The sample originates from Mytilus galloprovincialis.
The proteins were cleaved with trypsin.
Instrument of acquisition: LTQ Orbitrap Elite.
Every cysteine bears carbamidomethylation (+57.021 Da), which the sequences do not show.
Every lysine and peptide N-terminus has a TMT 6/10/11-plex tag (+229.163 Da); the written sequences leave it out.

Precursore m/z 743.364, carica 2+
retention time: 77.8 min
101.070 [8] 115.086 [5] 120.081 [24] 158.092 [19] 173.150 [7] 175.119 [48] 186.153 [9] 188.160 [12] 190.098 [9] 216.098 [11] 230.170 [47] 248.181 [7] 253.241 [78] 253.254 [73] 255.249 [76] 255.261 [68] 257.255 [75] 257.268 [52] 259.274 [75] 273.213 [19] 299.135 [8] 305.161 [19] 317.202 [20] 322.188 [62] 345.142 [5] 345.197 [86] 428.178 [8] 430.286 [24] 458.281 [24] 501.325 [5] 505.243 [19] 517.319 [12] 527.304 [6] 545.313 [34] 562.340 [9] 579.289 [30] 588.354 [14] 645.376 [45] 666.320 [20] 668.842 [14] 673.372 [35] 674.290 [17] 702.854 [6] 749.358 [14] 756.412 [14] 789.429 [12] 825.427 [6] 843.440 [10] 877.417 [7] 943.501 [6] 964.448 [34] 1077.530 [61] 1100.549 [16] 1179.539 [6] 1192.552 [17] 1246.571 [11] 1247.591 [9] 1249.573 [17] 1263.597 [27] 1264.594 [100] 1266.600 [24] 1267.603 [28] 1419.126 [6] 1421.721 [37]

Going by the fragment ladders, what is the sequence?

The precursor appears at m/z 743.364 with charge 2+; its neutral mass is 1484.713 Da.

The y series goes from the C-terminus, and its starting value is water plus a proton (19.018):
y1 175.119: +156.101 = R
y2 322.188: +147.069 = F
y4 579.289: +257.101 = a gap, perhaps A + W, or C(+57.02) + P, or E + Q
y5 666.320: +87.031 = S
How far from the last y ion to MH+? 819.40 = an unresolved gap

b ladder, read from the N-terminal end, beginning with a proton (1.007):
b1 345.197: +344.190 = D with the terminal +229.16
b2 458.281: +113.084 = L/I
b3 545.313: +87.032 = S
b4 673.372: +128.059 = Q

From b 673.372, y 666.320 and the neutral mass: 147.04 = M(+15.99)

Combined: DLSQM(ox)S[gap 257.101]FR. These steps give only the mass of each gap. L stands for leucine or isoleucine, which have the same mass.

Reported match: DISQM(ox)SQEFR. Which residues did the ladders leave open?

257.101 = QE (calculated 257.101)
Its calculated mass is 1484.713 Da, and the precursor gives 1484.713.

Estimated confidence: secure
Explained peaks:
Imm-Q	101.070
Imm-F	120.081
y1-NH3	158.092
y1	175.119
intact tag	230.170
y2-NH3	305.161
a1	317.202
y2	322.188
int. SQE	345.142
b1	345.197
a2	430.286
b2	458.281
a3	517.319
b3-H2O	527.304
b3	545.313
y4	579.289
a4	645.376
y5	666.320
b4	673.372
y6-CH4SO	749.358
b5-CH4SO	756.412
b6-CH4SO	843.440
y7-CH4SO	877.417
y8-CH4SO	964.448
y9-CH4SO	1077.530
b8-CH4SO	1100.549